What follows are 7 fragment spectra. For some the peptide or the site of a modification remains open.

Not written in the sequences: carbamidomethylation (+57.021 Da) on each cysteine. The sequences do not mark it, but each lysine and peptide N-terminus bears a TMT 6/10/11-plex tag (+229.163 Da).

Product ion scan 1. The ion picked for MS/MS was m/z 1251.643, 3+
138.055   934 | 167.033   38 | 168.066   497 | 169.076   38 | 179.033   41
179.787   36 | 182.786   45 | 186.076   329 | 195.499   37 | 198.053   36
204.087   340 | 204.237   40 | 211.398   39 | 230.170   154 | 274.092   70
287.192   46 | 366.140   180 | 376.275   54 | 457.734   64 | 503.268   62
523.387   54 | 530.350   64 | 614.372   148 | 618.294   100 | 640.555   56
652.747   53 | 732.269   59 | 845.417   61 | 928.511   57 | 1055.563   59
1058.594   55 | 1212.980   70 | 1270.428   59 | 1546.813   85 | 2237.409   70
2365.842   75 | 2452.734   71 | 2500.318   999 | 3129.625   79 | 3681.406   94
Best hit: GTDDLNPVTSTPAKPSS[Phospho]PPPEFSFNTPGK
Confidence: 65%
Competing matches: GTDDLNPVTSTPAKPS[Phospho]SPPPEFSFNTPGK (10%); GTDDLNPVTSTPAKPSSPPPEFSFNT[Phospho]PGK (5%)
Protein's organism: Homo sapiens
Fragment matches (first sequence):
m/z 376.275: y1
m/z 530.350: y3
m/z 1546.813: y12
m/z 287.192: b1
m/z 503.268: b3
m/z 618.294: b4
m/z 845.417: b6
m/z 928.511: b14(2+)
m/z 614.372: y4-NH3
m/z 230.170: whole tag

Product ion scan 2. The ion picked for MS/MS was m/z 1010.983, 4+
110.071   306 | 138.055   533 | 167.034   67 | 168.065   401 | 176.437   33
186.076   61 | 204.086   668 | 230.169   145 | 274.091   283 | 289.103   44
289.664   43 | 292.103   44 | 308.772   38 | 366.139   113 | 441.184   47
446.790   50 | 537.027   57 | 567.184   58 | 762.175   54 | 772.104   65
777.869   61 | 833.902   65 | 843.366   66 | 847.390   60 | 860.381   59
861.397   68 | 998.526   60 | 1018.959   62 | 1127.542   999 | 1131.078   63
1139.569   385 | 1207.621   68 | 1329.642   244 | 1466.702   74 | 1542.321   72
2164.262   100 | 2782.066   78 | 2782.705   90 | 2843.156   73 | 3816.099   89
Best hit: S[Phospho]CSVTDAVAEQGHLPPPSVAYVHTTPGLPSGWEER
Confidence: 20%
Competing matches: SCS[Phospho]VTDAVAEQGHLPPPSVAYVHTTPGLPSGWEER (20%); SCSVT[Phospho]DAVAEQGHLPPPSVAYVHTTPGLPSGWEER (15%)
Fragment matches (first sequence):
m/z 860.381: y7
m/z 1127.542: y10
m/z 1329.642: y12
m/z 1466.702: y13
m/z 843.366: y7-NH3
m/z 861.397: b6-H3PO4
m/z 833.902: b14-H3PO4(2+)
m/z 110.071: imm H
m/z 230.169: whole tag

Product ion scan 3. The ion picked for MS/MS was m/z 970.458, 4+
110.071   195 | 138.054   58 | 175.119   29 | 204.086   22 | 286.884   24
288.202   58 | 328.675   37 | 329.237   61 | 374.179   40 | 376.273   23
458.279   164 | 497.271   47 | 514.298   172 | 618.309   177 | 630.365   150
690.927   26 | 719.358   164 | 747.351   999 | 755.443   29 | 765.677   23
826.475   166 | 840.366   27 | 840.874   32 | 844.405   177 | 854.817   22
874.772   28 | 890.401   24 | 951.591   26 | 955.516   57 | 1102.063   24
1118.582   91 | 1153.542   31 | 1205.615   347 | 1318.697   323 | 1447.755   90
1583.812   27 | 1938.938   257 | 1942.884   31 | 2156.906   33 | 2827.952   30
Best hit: VECEPPPDTQCHVTCQQHQLSYEALQPELR
Confidence: 99%
Bond coverage: 17 of 29 | Protein's organism: Homo sapiens
Fragment matches:
m/z 175.119: y1
m/z 288.202: y2
m/z 514.298: y4
m/z 755.443: y6
m/z 826.475: y7
m/z 955.516: y8
m/z 1118.582: y9
m/z 1205.615: y10
m/z 1318.697: y11
m/z 1583.812: y13
m/z 329.237: b1
m/z 458.279: b2
m/z 618.309: b3
m/z 747.351: b4
m/z 844.405: b5
m/z 1153.542: b8
m/z 840.366: b12(2+)
m/z 497.271: y4-NH3
m/z 719.358: a4
m/z 110.071: imm H
m/z 840.874: b12(2+) M+1

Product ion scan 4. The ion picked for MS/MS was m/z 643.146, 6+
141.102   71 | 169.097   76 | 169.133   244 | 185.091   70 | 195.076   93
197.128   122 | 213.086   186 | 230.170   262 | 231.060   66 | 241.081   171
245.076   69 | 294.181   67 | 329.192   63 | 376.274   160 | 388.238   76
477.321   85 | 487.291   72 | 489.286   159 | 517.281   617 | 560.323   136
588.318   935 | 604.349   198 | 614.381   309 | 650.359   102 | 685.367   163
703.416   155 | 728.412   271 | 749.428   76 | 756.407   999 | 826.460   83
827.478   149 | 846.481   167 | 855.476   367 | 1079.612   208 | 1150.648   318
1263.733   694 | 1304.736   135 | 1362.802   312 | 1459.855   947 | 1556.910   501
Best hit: GTEAPAVVT[Phospho]EEEDDDEETAPPVIAPRPDHTK
Confidence: 70%
Competing matches: GTEAPAVVTEEEDDDEET[Phospho]APPVIAPRPDHTK (30%)
Protein's organism: Homo sapiens
Fragment matches (first sequence):
m/z 376.274: y1
m/z 477.321: y2
m/z 614.381: y3
m/z 826.460: y5
m/z 1079.612: y7
m/z 1150.648: y8
m/z 1263.733: y9
m/z 1362.802: y10
m/z 1459.855: y11
m/z 487.291: y11(3+)
m/z 1556.910: y12
m/z 388.238: b2
m/z 517.281: b3
m/z 588.318: b4
m/z 685.367: b5
m/z 756.407: b6
m/z 855.476: b7
m/z 489.286: a3
m/z 560.323: a4
m/z 728.412: a6
m/z 827.478: a7
m/z 141.102: AP-CO internal
m/z 169.097: AP internal
m/z 169.133: PV-CO internal
m/z 185.091: PD-CO internal
m/z 197.128: PV internal
m/z 213.086: PD internal
m/z 231.060: DD internal
m/z 245.076: ED internal
m/z 294.181: PPV internal
m/z 230.170: whole tag

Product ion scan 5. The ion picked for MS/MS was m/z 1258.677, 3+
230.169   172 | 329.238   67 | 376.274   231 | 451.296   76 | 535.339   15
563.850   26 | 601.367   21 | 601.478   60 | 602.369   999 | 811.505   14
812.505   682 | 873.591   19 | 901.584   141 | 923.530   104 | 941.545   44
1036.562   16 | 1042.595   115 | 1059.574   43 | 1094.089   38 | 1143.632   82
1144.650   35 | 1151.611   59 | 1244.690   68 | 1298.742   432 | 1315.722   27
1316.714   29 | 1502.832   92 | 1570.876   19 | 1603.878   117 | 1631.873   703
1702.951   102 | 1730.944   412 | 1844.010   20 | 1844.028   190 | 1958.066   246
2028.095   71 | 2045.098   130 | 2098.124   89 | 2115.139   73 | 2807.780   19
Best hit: VGGTKPAGGDFGEVLNSAANASATTTEPLPEK
Confidence: 99%
Bond coverage: 20 of 31 | Protein's organism: Homo sapiens
Fragment matches:
m/z 376.274: y1
m/z 602.369: y3
m/z 812.505: y5
m/z 941.545: y6
m/z 1042.595: y7
m/z 1143.632: y8
m/z 1244.690: y9
m/z 1315.722: y10
m/z 329.238: b1
m/z 901.584: b5
m/z 451.296: b5(2+)
m/z 535.339: b7(2+)
m/z 563.850: b8(2+)
m/z 1298.742: b10
m/z 1502.832: b12
m/z 1631.873: b13
m/z 1730.944: b14
m/z 1844.028: b15
m/z 1958.066: b16
m/z 2045.098: b17
m/z 1094.089: b19(2+)
m/z 923.530: y6-H2O
m/z 2098.124: b18-H2O
m/z 873.591: a5
m/z 1603.878: a13
m/z 1702.951: a14
m/z 230.169: whole tag

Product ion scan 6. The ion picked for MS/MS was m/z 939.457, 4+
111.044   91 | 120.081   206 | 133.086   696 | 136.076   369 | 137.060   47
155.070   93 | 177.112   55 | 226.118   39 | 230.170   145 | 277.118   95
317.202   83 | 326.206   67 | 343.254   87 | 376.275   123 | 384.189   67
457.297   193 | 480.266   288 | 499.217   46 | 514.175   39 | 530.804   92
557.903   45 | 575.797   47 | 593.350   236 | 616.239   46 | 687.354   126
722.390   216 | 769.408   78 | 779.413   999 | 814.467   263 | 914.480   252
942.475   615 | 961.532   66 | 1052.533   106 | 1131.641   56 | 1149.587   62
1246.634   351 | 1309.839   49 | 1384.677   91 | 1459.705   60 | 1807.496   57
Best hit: SYIEGYVPSQADVAVFEAVSS[Phospho]PPPADLCHALR
Confidence: 60%
Competing matches: SYIEGYVPS[Phospho]QADVAVFEAVSSPPPADLCHALR (15%); SYIEGYVPSQADVAVFEAVS[Phospho]SPPPADLCHALR (15%)
Protein's organism: Homo sapiens
Fragment matches (first sequence):
m/z 769.408: y6
m/z 1052.533: y9
m/z 1149.587: y10
m/z 1246.634: y11
m/z 317.202: b1
m/z 480.266: b2
m/z 593.350: b3
m/z 722.390: b4
m/z 779.413: b5
m/z 942.475: b6
m/z 914.480: a6
m/z 277.118: FE internal
m/z 384.189: PSQA internal
m/z 499.217: PSQAD internal
m/z 120.081: imm F
m/z 136.076: imm Y
m/z 230.170: whole tag

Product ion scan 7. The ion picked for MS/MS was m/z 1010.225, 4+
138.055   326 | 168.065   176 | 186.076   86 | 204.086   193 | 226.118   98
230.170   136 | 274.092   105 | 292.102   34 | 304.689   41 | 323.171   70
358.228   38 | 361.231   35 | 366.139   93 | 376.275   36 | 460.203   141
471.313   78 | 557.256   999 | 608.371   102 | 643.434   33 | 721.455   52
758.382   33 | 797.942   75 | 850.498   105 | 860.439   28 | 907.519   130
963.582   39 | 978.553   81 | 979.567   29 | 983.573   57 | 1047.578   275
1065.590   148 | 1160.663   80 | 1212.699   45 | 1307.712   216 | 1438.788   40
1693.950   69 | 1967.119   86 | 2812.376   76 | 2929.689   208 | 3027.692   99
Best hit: QLHLEGASLELS[Phospho]DDDTESKTSDVNETQPPQSE
Confidence: 60%
Competing matches: QLHLEGASLELSDDDTESKTS[Phospho]DVNETQPPQSE (10%); QLHLEGASLELSDDDTES[Phospho]KTSDVNETQPPQSE (5%); QLHLEGASLELSDDDTESKT[Phospho]SDVNETQPPQSE (5%)
Fragment matches (first sequence):
m/z 460.203: y4
m/z 557.256: y5
m/z 358.228: b1
m/z 471.313: b2
m/z 608.371: b3
m/z 304.689: b3(2+)
m/z 721.455: b4
m/z 361.231: b4(2+)
m/z 850.498: b5
m/z 907.519: b6
m/z 978.553: b7
m/z 1065.590: b8
m/z 1307.712: b10
m/z 1047.578: b8-H2O
m/z 1160.663: b9-H2O
m/z 860.439: b14-H3PO4(2+)
m/z 2812.376: b22-H3PO4
m/z 226.118: QP internal
m/z 323.171: QPP internal
m/z 230.170: whole tag

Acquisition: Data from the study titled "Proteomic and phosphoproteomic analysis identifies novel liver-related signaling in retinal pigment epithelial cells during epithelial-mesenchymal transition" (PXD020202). Sample: Homo sapiens. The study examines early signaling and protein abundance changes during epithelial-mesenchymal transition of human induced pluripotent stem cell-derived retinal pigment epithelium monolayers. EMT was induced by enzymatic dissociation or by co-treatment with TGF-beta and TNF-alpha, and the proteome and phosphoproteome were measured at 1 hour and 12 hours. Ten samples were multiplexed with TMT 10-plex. Cleavage enzyme: trypsin. Tandem mass spectra were obtained on Q Exactive. These are deconvoluted peaks, so an ion of higher charge, the precursor included, can appear at its 1+ m/z.